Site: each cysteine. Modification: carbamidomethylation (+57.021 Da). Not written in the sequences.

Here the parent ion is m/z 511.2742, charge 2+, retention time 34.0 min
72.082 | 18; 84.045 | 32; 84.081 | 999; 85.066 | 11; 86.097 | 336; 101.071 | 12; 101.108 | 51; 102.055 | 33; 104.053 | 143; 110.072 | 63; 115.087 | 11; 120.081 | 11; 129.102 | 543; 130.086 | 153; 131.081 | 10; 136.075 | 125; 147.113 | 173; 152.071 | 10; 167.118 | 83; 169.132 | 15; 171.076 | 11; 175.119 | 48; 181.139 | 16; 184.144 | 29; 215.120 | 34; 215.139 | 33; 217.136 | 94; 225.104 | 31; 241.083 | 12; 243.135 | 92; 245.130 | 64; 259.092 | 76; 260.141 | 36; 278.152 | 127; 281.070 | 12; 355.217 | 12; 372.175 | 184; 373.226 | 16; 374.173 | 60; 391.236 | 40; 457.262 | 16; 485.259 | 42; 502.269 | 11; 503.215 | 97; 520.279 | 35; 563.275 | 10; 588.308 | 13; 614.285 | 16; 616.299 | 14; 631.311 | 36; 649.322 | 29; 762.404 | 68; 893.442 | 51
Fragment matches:
147.113	y1 +K
278.152	y2 +M
391.236	y3 +I
520.279	y4 +E
649.322	y5 +E
762.404	y6 +L
893.442	y7 +M
260.141	b2 +KM
373.226	b3 +L
502.269	b4 +E
631.311	b5 +E
129.102	y1-H2O
130.086	y1-NH3
355.217	b3-H2O
614.285	b5-NH3
101.108	a1
372.175	internal-LEE
374.173	internal-MLE
485.259	internal-LEEI
503.215	internal-MLEE
84.045	Imm-E-H2O
84.081	Imm-K-NH3
86.097	Imm-L/I
102.055	Imm-E
104.053	Imm-M
Sequences that fit:
1. KMLEEIMK [0.99]
PTMs: none
Molecular formula: C44H80N10O13S2
Theoretical neutral mass: 1020.5348 Da
Intensity explained: 77%
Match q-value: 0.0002
Taxon: Homo sapiens
Neutral mass: 1020.534 Da
Residues the ladder does not order: none

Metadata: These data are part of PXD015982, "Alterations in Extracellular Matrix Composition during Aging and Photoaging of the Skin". The specimen is from Homo sapiens. Proteins were subjected to digestion with trypsin. Spectra were acquired on LTQ Orbitrap Velos.